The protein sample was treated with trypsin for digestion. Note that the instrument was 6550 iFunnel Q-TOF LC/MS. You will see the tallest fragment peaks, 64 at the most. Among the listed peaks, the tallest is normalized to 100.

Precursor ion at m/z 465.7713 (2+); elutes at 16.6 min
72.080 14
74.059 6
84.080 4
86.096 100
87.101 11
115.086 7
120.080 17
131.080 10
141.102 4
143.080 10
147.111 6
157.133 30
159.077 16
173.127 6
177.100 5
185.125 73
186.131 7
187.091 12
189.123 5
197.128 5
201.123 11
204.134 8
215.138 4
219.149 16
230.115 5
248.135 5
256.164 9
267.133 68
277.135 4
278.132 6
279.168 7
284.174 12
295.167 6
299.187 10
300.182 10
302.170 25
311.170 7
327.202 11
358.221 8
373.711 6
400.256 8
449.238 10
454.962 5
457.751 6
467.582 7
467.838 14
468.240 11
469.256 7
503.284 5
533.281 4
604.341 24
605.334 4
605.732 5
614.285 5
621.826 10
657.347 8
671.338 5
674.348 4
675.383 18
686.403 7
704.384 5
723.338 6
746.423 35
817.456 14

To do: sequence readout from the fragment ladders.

The neutral mass calculated from the precursor m/z 465.7713 and charge 2+ is 929.528 Da.

y ladder, read from the C-terminal end, beginning with water plus a proton (19.018):
y1 147.111: +128.093 = K
y2 204.134: +57.023 = G
y4 400.256: +196.122 = a gap that could be P + V
y6 604.341: +204.085 = a gap that could be F + G
y7 675.383: +71.042 = A
y8 746.423: +71.040 = A
y9 817.456: +71.033 = A
The whole peptide (MH+) lies 113.08 above the last y ion, matching L/I

From the N-terminus, the b series, with one proton (1.007) as its origin:
b2 185.125: +184.118 = a gap that could be A + L/I
b3 256.164: +71.039 = A
b4 327.202: +71.038 = A

That gives LAAA[204.085][196.122]GK; these steps do not settle the rest. Mass does not tell L from I, so L stands for either.

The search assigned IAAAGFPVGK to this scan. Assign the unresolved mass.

204.085 Da is GF, whose residues add up to 204.090.
196.122 Da is PV, whose residues add up to 196.121.
Calculated mass 929.533 Da; observed 929.528 Da.

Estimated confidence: confident
Identified fragments:
- y1, 147.111
- y2, 204.134
- y4, 400.256
- y6, 604.341
- y7, 675.383
- y8, 746.423
- y8++, 373.711
- y9, 817.456
- b2, 185.125
- b3, 256.164
- b4, 327.202
- a2, 157.133
- AA-CO internal, 115.086
- AA internal, 143.080
- PV internal, 197.128
- immonium V, 72.080
- immonium K-NH3, 84.080
- immonium L/I, 86.096
- immonium F, 120.080